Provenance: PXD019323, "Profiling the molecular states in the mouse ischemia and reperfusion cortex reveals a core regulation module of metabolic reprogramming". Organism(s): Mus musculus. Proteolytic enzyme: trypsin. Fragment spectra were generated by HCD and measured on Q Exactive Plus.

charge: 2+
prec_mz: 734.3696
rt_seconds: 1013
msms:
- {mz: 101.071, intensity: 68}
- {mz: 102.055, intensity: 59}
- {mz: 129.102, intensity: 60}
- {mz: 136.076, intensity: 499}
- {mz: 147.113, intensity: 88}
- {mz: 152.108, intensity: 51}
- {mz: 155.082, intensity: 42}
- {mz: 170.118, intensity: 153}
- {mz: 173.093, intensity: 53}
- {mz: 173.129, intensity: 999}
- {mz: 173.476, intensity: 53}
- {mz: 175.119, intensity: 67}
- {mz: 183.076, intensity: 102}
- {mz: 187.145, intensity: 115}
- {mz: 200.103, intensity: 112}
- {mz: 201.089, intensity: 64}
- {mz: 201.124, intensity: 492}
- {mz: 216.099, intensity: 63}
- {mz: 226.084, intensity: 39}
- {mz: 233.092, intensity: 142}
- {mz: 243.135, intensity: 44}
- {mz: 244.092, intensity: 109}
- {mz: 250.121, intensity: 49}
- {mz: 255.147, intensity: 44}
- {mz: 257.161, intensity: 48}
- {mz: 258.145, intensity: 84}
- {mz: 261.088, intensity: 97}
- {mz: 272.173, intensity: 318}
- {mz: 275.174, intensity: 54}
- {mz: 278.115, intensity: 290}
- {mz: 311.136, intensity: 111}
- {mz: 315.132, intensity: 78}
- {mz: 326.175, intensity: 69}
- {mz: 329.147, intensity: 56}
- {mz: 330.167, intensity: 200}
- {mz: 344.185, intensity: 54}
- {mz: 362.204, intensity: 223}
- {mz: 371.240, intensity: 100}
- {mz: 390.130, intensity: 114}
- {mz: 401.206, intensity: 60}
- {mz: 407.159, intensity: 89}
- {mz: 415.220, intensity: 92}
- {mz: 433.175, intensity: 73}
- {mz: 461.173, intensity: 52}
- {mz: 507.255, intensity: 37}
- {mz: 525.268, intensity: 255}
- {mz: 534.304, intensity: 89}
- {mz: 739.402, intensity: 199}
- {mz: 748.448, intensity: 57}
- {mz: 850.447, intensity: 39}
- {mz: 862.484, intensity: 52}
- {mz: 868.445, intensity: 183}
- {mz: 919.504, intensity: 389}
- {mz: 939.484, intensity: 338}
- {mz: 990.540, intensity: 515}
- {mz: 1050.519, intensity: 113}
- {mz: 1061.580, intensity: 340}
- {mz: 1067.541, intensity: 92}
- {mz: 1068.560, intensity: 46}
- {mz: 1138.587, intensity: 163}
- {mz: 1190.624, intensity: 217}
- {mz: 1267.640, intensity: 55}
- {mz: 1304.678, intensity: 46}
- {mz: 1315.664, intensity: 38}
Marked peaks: y1 +R = 175.119, y2 +P = 272.173, y3 +V = 371.240, y4 +Y = 534.304, y5 +K[+86.0368] = 748.448, y6 +N = 862.484, y7 +G = 919.504, y8 +A = 990.540, y9 +A = 1061.580, y10 +E = 1190.624, y11 +N = 1304.678, b2 +YN = 278.115, b3 +E = 407.159, y2-NH3 = 255.147, b2-NH3 = 261.088, b3-NH3 = 390.130, b4-NH3 = 461.173, a2 = 250.121, AAG internal = 200.103, NEA internal = 315.132, EAAG internal = 329.147, imm E = 102.055, imm Y = 136.076
What it could be:
* YNEAAGNK[+86.0368]YVPR, probable, 90%
Modifications: hydroxyisobutyrylation on K8 | Elemental formula: C65H98N18O21 | Calculated mass: 1466.7154 Da | Precursor error: +6.3 ppm | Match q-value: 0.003 | Taxon: Mus musculus | Cleavage: one end was not made by the enzyme